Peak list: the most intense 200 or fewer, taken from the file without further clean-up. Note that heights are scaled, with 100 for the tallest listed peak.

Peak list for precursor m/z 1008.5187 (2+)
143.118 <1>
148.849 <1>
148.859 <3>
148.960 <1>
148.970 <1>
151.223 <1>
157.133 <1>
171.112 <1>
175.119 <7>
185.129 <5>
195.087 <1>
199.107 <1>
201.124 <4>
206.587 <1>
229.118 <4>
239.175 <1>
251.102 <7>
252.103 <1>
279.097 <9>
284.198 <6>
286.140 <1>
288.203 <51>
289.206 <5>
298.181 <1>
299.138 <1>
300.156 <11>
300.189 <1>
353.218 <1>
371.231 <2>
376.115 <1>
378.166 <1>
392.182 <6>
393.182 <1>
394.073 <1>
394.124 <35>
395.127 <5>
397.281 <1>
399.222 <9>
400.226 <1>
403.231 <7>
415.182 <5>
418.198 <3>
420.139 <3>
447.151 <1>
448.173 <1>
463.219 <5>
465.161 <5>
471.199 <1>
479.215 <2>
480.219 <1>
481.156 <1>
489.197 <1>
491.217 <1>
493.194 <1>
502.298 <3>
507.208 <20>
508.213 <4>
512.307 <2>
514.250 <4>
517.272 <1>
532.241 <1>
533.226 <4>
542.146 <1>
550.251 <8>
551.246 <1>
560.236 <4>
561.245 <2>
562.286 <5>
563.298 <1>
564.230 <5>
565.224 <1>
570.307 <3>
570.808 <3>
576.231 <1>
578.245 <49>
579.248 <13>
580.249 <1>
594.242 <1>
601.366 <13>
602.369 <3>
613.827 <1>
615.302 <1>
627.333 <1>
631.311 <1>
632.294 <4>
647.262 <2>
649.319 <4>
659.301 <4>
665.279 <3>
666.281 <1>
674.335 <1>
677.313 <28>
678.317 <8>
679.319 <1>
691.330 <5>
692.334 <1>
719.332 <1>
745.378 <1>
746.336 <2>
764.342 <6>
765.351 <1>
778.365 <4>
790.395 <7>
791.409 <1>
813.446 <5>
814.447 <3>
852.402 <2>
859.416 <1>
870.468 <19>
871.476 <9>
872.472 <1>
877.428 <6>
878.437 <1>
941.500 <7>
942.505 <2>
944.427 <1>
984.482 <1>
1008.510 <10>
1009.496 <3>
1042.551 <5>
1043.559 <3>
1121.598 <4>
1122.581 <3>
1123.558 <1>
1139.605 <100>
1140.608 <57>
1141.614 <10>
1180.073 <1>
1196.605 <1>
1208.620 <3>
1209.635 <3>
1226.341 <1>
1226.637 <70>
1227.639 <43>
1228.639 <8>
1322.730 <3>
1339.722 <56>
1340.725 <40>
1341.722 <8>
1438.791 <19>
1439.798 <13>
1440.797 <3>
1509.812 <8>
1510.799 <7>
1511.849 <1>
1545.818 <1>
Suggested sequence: DYDLAVLSPTAGPDVVDIR, confident
Modified residues: none; Calculated mass: 2015.0211 Da; Mass error: +0.8 ppm; Matched intensity: 86%; Bonds covered: 16 of 18; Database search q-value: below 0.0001; Source protein: Citrate synthase (Pden_3716, A1B8D9); Protein positions: 15-33; Precursor neutral mass: 2015.023 Da
Peak identities:
y1+: 175.119
y2+: 288.203
y3+: 403.231
y4+: 502.298
y5+: 601.366
y7+: 813.446
y8+: 870.468
y9+: 941.500
y10+: 1042.551
y11+: 1139.605
y11++: 570.307
y12+: 1226.637
y12++: 613.827
y13+: 1339.722
y14+: 1438.791
b2+: 279.097
b3+: 394.124
b4+: 507.208
b5+: 578.245
b6+: 677.313
b7+: 790.395
b8+: 877.428
y11-H2O+: 1121.598
y11-NH3+: 1122.581
y12-H2O+: 1208.620
b3-H2O+: 376.115
b4-H2O+: 489.197
b5-H2O+: 560.236
b6-H2O+: 659.301
b8-H2O+: 859.416
a2+: 251.102
a4+: 479.215
a5+: 550.251
a6+: 649.319
int. AV-CO: 143.118
int. LA-CO: 157.133
int. AV: 171.112
int. LA: 185.129
int. PT: 199.107
int. LS: 201.124
int. DL: 229.118
int. LAV: 284.198
int. SPT: 286.140
int. DLA: 300.156
int. VLS: 300.189
int. AVLS: 371.231
int. YDL: 392.182
int. LAVL: 397.281
int. DLAV: 399.222
int. YDLA: 463.219
a2+ iso1: 252.103
y2+ iso1: 289.206
int. YDL iso1: 393.182
b3+ iso1: 395.127
int. DLAV iso1: 400.226
a4+ iso1: 480.219
b4+ iso1: 508.213
y11++ iso1: 570.808
b5+ iso1: 579.248
b5+ iso2: 580.249
y5+ iso1: 602.369
b6+ iso1: 678.317
b6+ iso2: 679.319
y7+ iso1: 814.447
y8+ iso1: 871.476
y8+ iso2: 872.472
b8+ iso1: 878.437
y9+ iso1: 942.505
y10+ iso1: 1043.559
y11+ iso1: 1140.608
y11+ iso2: 1141.614
y12+ iso1: 1227.639
y12+ iso2: 1228.639
y13+ iso1: 1340.725
y13+ iso2: 1341.722
y14+ iso1: 1439.798
y14+ iso2: 1440.797

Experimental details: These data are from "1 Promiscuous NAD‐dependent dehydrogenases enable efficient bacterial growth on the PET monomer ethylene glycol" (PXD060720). The sample comes from Paracoccus denitrificans SD1. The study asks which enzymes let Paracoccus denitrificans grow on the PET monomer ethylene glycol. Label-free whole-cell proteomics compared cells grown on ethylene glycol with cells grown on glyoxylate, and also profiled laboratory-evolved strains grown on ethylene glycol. Cell pellets lysed in detergent with heat and sonication, reduced (TCEP), alkylated (iodoacetamide), SP3 cleanup and tryptic digest, C18 desalting; nanoLC C18 reversed-phase, Orbitrap, data-independent acquisition. Experimental condition: material: cells. The proteins underwent trypsin digestion. Run on Orbitrap Exploris 480, fragmented with HCD.